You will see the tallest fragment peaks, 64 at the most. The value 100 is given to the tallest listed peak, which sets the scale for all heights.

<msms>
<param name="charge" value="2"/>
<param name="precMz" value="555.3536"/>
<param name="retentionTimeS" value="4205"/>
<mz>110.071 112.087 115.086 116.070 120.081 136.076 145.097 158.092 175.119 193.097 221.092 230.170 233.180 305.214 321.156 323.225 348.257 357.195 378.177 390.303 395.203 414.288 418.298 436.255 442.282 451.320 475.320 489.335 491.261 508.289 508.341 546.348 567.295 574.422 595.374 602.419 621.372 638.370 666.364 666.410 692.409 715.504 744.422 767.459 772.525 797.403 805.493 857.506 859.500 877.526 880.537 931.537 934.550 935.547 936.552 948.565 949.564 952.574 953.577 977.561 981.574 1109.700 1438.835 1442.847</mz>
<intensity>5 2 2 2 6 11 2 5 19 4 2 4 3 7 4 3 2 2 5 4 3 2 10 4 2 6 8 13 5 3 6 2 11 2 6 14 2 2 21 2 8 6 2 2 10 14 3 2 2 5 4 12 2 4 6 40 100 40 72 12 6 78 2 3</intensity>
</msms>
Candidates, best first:
1. (tmtpro)-LAILGYR - about even, 50%
2. (tmtpro)-IAILGYR - about even, 50%
These differ only by I and L, which have the same mass.
Precursor neutral mass: 1108.693 Da
Labelled peaks for the first candidate: immonium R-NH3 at 112.087, immonium Y at 136.076, y1-NH3 at 158.092, y1 at 175.119, whole tag at 305.214, y2-NH3 at 321.156, y3-NH3 at 378.177, a1 at 390.303, y3 at 395.203, b1 at 418.298, b2 at 489.335, y4-NH3 at 491.261, y4 at 508.289, p-H2O 2+ at 546.348, a3 at 574.422, b3 at 602.419, y5 at 621.372, y6 at 692.409, b4 at 715.504, b5 at 772.525, p at 1109.700
Apparently also in the isolation window: (tmtpro)-MMVMVTASGK(tmtpro) (3+, m/z 554.98): y1 at 451.320, y2 at 508.341, b2 at 567.295, y3 at 595.374, b3 at 666.364, y4 at 666.410, y5 at 767.459, b4 at 797.403

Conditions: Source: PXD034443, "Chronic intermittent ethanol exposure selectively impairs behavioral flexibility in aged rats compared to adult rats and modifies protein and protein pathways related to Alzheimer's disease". The origin of the sample is Rattus norvegicus. Proteins were digested with trypsin. Instrument of acquisition: Q Exactive HF.